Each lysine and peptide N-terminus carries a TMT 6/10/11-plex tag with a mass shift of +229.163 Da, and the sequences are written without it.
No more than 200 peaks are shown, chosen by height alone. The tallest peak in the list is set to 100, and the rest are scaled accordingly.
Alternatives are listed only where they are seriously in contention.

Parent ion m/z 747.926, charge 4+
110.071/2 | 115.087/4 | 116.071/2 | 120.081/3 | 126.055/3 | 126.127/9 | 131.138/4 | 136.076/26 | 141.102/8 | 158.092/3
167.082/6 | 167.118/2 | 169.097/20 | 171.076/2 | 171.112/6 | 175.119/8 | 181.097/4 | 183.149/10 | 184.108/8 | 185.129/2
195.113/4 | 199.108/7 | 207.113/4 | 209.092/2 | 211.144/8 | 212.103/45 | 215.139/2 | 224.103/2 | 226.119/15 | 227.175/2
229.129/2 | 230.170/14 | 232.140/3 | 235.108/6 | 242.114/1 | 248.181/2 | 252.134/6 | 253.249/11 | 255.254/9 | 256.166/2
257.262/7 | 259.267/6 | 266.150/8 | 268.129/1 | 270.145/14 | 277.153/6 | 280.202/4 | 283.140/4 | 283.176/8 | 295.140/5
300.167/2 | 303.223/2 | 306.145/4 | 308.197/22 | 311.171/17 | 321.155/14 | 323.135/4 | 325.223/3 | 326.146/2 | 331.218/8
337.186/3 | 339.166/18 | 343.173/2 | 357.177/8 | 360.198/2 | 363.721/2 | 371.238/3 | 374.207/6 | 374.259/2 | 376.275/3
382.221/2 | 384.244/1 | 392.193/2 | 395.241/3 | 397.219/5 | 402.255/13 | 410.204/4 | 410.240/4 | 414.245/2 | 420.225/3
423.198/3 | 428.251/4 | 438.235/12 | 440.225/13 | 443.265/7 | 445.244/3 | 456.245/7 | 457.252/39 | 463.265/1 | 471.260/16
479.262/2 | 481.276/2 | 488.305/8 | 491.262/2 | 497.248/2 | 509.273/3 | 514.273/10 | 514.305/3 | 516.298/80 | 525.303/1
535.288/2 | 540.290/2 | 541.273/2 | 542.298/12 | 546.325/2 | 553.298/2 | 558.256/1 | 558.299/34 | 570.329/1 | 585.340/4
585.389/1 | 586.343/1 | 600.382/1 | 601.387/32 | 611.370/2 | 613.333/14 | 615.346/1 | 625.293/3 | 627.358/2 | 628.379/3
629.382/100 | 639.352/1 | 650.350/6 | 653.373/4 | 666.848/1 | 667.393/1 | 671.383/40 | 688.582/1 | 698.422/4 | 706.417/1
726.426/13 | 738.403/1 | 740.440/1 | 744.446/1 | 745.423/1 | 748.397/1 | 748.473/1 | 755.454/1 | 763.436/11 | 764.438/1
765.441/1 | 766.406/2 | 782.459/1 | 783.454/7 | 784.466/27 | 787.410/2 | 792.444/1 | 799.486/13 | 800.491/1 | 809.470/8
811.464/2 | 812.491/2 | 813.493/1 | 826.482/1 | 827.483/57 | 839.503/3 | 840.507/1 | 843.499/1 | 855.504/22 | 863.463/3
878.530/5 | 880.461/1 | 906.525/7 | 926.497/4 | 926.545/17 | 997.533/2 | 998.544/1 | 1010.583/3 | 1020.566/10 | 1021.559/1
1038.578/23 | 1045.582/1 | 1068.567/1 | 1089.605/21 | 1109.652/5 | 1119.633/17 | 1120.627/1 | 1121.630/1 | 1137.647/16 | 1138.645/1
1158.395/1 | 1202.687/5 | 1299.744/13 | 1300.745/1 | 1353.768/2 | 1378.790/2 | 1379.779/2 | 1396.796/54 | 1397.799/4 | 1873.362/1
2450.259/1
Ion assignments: y1 +R (175.119), y2 +G (232.140), y3 +Q (360.198), y4 +P (457.252), y4^2 (229.129), y5 +T (558.299), y6 +L (671.383), y7 +L (784.466), y8 +A (855.504), y9 +A (926.545), y10 +Y (1089.605), y11 +I (1202.687), y12 +P (1299.744), y13 +P (1396.796), b1 +T (331.218), b2 +A (402.255), b3 +N (516.298), b4 +L (629.382), b6 +PT (827.483), b8 +PN (1038.578), b9 +V (1137.647), y1-17 (158.092), y3-17 (343.173), y4-17 (440.225), y5-18 (540.290), y5-17 (541.273), y6-18 (653.373), y13-18 (1378.790), y13-17 (1379.779), b2-18 (384.244), b4-18 (611.370), b6-18 (809.470), b7-18 (906.525), b8-18 (1020.566), b9-18 (1119.633), a1 (303.223), a2 (374.259), a3 (488.305), a4 (601.387), a6 (799.486), a8 (1010.583), a9 (1109.652), int PA-28 (141.102), int PP-28 (167.118), int PA (169.097), int PT-28 (171.112), int PT-18 (181.097), int LP-28 (183.149), int PN-28 (184.108), int AL (185.129), int PP (195.113), int PT (199.108), int YA-28 (207.113), int LP (211.144), int PN (212.103), int LT (215.139), int PQ (226.119), int LL (227.175), int YA (235.108), int PAT-18 (252.134), int AAL (256.166), int PAT (270.145), int IY (277.153), int PQG (283.140), int YAA (306.145), int PPI (308.197), int PNV (311.171), int PATS (357.177), int PIY (374.207), int PTPN (410.204), int PIYA (445.244), int PATSV (456.245), int PPIY (471.260), int PNVPA (479.262), int PTPNV (509.273), int PPIYA (542.298), int PATSVP (553.298), int PPIYAA (613.333), Imm-Y (136.076), tag ion (230.170), reporter ion (126.127), reporter ion (131.138), a6 iso1 (800.491), b9-18 iso1 (1120.627), b9-18 iso2 (1121.630), b9 iso1 (1138.645), y12 iso1 (1300.745), y13 iso1 (1397.799)
Peptide call: TANLPTPNVPATSVPPIYAALLTPQGR
Assignment confidence: 99%
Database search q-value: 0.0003

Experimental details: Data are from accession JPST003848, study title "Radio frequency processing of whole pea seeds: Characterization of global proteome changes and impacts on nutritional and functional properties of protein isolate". Source species: Lathyrus oleraceus subsp. oleraceus. Recorded for this sample: material: seed protein isolate. The peptides result from digestion with trypsin. The instrument in this experiment was Q Exactive.